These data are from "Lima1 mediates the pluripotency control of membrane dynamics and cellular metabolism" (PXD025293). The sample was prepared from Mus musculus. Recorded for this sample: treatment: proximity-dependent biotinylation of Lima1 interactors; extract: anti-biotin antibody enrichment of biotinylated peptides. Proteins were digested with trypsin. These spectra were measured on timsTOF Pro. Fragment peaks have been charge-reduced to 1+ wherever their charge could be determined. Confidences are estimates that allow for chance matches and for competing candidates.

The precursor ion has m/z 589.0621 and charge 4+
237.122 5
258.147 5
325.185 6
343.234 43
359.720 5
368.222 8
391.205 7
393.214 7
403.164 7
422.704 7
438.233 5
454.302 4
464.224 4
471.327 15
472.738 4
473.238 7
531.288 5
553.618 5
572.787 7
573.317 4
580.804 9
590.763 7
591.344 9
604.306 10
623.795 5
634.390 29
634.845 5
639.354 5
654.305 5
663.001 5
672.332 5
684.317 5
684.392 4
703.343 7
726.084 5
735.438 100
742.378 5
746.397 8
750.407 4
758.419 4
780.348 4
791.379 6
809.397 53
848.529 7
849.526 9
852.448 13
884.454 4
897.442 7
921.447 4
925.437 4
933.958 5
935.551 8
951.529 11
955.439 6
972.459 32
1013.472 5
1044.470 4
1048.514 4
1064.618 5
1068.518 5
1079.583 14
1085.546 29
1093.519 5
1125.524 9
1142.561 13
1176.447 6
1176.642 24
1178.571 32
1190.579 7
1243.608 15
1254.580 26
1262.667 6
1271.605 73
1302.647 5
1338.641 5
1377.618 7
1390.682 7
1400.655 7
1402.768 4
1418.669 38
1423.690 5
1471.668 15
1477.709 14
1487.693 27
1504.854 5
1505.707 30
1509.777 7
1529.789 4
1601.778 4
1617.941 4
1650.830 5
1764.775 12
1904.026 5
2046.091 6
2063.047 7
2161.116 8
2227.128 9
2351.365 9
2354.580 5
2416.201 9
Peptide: KPEM[Oxidation]IGHYLGEFSITYKPVK 0.95
PTMs: oxidation on M4
Monoisotopic mass: 2352.2188 Da
Error: +0.2 ppm
Backbone bonds with an ion: 13 of 19
Protein's organism: Mus musculus
Termini: one end was not made by the enzyme
Identified fragments: 343.23 y3, 471.33 y4, 634.39 y5, 735.44 y6, 368.22 y6++, 848.53 y7, 935.55 y8, 634.85 y11++, 742.38 y19+++, 672.33 b6, 809.40 b7, 972.46 b8, 1085.55 b9, 1142.56 b10, 1271.61 b11, 1418.67 b12, 1505.71 b13, 454.30 y4-NH3, 1064.62 y9-H2O, 2161.12 y19-CH4SO, 438.23 b4-CH4SO, 791.38 b7-H2O, 955.44 b8-NH3, 1068.52 b9-NH3, 1125.52 b10-NH3, 1254.58 b11-NH3, 1400.66 b12-H2O, 1487.69 b13-H2O, 1601.78 b14-NH3, 1243.61 a11, 1390.68 a12, 1477.71 a13, 393.21 internal TYK